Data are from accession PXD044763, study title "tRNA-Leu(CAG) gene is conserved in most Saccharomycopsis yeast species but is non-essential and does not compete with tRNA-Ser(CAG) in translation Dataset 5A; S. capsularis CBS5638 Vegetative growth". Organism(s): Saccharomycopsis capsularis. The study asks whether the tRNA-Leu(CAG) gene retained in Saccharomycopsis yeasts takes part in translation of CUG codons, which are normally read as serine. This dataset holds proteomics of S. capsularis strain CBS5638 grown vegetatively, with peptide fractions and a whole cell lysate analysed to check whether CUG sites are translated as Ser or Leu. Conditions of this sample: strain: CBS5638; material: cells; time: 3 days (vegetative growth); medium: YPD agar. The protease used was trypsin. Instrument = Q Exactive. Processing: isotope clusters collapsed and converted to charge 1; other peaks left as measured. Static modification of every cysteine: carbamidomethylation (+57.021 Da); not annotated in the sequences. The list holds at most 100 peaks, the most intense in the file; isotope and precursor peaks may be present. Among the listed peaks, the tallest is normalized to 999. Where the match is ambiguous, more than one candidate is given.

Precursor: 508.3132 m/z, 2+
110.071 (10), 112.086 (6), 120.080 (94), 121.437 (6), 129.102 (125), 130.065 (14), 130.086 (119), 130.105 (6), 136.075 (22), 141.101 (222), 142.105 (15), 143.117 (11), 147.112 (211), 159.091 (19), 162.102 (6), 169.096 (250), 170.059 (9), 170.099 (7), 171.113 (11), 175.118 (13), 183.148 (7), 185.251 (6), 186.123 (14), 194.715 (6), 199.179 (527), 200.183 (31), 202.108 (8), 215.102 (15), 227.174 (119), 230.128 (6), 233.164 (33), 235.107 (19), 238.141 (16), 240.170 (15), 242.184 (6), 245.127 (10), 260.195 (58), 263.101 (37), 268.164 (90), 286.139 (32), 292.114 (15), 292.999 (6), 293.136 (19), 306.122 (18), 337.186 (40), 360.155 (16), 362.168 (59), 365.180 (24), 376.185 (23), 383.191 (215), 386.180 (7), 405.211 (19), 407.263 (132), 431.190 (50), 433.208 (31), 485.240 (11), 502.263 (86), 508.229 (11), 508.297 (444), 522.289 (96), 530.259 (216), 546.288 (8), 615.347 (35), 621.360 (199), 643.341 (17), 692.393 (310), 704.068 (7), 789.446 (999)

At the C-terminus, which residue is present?
Residue: lysine (K).

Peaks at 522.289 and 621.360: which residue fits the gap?
A gap of 99.071 fits valine (V), residue mass 99.068.

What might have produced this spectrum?
LLPAVDFIK
Estimated confidence: 0.99

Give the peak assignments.
789.446 y7, 199.179 a2, 692.393 y6, 169.096 PA internal, 141.101 PA-CO internal, 530.259 PAVDF internal, 383.191 PAVD internal, 147.112 y1, 621.360 y5, 407.263 y3, 129.102 y1-H2O, 130.086 y1-NH3, 227.174 b2, 522.289 y4, 120.080 imm(F), 268.164 PAV internal, 362.168 VDF internal, 260.195 y2, 263.101 DF internal, 286.139 AVD internal, 200.183 a2 13C, 433.208 AVDF internal, 376.185 DFI internal, 235.107 DF-CO internal, 643.341 PAVDFI internal, 215.102 VD internal, 142.105 PA-CO internal 13C, 143.117 AV-CO internal, 171.113 AV internal, 170.099 PA internal 13C, 242.184 y2-H2O, 130.105 y1-H2O 13C

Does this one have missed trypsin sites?
Count: 0.

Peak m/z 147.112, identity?
m/z 147.112 is identified as y1, representing the last residue (K), charge 1+.

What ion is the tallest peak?
The signal at m/z 789.446 corresponds to y7, namely the last 7 residues (PAVDFIK), charge 1+.

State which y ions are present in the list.
y1, y2, y3, y4, y5, y6 and y7.